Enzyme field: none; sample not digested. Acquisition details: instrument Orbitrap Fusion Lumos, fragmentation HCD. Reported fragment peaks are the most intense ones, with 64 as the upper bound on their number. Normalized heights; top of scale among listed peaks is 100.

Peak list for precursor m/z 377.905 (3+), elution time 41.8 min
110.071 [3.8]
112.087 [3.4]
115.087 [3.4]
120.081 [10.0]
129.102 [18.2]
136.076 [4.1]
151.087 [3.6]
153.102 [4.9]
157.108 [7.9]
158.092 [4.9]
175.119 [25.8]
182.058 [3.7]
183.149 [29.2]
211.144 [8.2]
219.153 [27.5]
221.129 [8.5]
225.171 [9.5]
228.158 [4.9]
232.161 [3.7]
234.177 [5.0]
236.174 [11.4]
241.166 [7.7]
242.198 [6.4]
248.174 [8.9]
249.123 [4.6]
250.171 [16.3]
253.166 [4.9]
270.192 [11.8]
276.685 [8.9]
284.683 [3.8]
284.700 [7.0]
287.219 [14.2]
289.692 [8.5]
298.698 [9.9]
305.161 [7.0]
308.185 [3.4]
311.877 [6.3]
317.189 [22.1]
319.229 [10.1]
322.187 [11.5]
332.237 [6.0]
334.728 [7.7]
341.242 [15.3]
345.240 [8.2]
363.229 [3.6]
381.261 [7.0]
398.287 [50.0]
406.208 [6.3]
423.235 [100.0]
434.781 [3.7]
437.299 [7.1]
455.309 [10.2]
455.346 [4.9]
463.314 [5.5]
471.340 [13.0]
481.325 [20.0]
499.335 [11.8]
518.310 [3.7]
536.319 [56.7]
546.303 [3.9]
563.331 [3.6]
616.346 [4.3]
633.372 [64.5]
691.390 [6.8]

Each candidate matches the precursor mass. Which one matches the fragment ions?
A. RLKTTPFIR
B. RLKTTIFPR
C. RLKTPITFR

Final answer: C, RLKTPITFR. Ion matches (b and y): 7 for A, 7 for B and 11 for C.

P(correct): 99%
Fragment matches: 112.09 is imm. R-NH3, 120.08 is imm. F, 157.11 is y1-H2O, 158.09 is y1-NH3, 175.12 is y1, 183.15 is internal-PI-CO, 211.14 is internal-PI, 221.13 is internal-TF-CO, 241.17 is b4-H2O 2+, 242.20 is a2, 249.12 is internal-TF, 250.17 is b4 2+, 253.17 is b2-NH3, 270.19 is b2, 289.69 is b5-H2O 2+, 298.70 is b5 2+, 305.16 is y2-NH3, 308.19 is y5-H2O 2+, 317.19 is y5 2+, 322.19 is y2, 381.26 is b3-NH3, 398.29 is b3, 406.21 is y3-NH3, 423.24 is y3, 471.34 is a4, 481.33 is b4-H2O, 499.34 is b4, 518.31 is y4-H2O, 536.32 is y4, 616.35 is y5-NH3, 633.37 is y5